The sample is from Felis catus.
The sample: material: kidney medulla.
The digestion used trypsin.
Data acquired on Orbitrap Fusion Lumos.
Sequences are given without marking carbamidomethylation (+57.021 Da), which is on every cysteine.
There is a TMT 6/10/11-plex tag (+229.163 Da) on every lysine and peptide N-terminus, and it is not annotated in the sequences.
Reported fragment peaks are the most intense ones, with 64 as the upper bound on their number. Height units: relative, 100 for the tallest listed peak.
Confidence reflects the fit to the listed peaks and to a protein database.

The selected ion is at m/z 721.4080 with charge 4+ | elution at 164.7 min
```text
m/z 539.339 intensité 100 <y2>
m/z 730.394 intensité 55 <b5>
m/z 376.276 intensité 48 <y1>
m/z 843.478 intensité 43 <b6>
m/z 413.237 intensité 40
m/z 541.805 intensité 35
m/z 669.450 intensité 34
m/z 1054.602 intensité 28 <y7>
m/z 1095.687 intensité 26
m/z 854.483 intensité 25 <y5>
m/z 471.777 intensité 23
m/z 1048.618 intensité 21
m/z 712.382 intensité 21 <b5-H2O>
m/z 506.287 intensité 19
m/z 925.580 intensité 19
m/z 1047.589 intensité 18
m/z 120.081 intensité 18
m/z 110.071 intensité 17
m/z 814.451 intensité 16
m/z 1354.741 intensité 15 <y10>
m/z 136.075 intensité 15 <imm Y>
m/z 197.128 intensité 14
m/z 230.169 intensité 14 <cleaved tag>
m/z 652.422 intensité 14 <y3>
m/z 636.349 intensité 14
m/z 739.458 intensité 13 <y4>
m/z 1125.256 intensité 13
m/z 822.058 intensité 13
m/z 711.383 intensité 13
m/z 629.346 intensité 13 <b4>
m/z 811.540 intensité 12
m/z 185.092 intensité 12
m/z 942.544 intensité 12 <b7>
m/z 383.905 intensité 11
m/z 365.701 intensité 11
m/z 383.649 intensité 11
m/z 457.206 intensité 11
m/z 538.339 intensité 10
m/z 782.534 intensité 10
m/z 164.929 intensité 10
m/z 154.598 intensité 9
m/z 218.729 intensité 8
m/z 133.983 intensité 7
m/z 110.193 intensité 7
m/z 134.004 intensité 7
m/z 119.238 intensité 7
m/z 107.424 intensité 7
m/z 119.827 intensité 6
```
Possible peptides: {"AQAETIVSALTTLSNVSLDSIYK": "99%"}
Formula: C122[13C]8H218N28[15N]2O42
Precursor neutral mass: 2881.603 Da
Stretches of unproven order: A1-E4, S8-L13, S14-V16, S17-L18